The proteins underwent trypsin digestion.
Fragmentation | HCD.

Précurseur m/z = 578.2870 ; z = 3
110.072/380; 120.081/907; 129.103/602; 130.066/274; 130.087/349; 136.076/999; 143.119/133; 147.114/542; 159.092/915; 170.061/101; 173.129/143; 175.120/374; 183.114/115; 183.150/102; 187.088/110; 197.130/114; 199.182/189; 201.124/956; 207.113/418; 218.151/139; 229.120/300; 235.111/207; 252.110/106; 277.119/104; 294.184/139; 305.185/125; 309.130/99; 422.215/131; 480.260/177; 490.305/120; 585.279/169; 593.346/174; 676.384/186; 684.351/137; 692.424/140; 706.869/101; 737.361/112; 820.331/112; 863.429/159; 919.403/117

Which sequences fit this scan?
NHGIYVWGDSWISAK
Conf.: secure, 99%

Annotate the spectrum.
110.07: H immonium, 129.10: y1-H2O, 130.09: y1-NH3, 136.08: Y immonium, 147.11: y1, 159.09: W immonium, 201.12: y2-NH3, 218.15: y2, 252.11: b2, 305.19: y3, 309.13: b3, 422.22: b4, 585.28: b5, 684.35: b6, 863.43: y8

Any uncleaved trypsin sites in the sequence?
No.

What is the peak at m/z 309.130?
m/z 309.130 = b3; the first 3 residues (NHG), charge 1+.

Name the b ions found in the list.
b2, b3, b4, b5 and b6.

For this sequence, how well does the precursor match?
The expected m/z is 578.2862, making the error +1.3 ppm.